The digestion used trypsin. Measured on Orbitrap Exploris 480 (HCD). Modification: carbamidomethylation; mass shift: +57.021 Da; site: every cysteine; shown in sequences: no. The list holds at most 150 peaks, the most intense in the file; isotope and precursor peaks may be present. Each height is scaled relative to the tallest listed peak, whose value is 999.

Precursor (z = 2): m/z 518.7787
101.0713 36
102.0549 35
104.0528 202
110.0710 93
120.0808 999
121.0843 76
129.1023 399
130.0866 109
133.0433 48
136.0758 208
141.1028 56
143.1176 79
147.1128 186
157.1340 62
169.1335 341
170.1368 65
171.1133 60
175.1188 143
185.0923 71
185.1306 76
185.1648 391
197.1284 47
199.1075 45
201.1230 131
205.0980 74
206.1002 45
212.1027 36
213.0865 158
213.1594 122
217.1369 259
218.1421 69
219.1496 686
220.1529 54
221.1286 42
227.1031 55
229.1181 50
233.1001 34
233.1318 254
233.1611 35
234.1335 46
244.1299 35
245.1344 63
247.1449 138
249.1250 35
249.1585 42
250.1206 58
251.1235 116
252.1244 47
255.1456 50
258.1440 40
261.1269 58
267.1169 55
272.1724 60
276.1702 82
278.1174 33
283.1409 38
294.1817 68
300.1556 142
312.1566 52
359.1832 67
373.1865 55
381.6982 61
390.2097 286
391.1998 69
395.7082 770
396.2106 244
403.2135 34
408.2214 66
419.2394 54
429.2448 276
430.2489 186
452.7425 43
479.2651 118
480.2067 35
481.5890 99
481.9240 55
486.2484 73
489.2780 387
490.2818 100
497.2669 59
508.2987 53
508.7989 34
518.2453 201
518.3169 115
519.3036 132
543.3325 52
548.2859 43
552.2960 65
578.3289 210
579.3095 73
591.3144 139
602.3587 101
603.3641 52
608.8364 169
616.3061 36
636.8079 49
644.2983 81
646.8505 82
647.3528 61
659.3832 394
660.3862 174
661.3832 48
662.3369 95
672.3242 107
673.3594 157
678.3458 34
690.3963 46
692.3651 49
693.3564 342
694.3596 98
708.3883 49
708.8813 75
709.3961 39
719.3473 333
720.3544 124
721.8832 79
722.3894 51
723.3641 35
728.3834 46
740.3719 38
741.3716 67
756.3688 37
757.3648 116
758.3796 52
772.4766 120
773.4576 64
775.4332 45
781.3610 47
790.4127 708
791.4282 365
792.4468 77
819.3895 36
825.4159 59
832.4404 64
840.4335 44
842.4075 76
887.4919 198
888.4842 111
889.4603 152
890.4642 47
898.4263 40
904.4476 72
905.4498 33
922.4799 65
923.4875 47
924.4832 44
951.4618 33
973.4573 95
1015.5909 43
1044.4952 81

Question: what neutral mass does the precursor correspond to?
1035.543 Da, calculated as (m/z − 1.00728) × 2.

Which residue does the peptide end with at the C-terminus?
Lysine, symbol K.

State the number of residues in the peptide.
9 amino acid residues.

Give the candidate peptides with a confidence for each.
FVPDVANFK (secure)

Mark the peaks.
  147.1128 y1
  294.1817 y2
  408.2214 y3
  479.2651 y4
  578.3289 y5
  693.3564 y6
  790.4127 y7
  395.7082 y7++
  247.1449 b2
  129.1023 y1-H2O
  130.0866 y1-NH3
  276.1702 y2-H2O
  391.1998 y3-NH3
  219.1496 a2
  312.1566 internal VPD
  120.0808 Imm-F
  121.0843 Imm-F 13C
  220.1529 a2 13C
  396.2106 y7++ 13C
  694.3596 y6 13C
Likely co-fragmented peptide: M(+15.99)INYKDLGLVNTR [z=3] - y1 175.1188, b2 261.1269, y3 390.2097, y4 489.2780, y5 602.3587, y6 659.3832, y8 887.4919, b8 951.4618, y9 1015.5909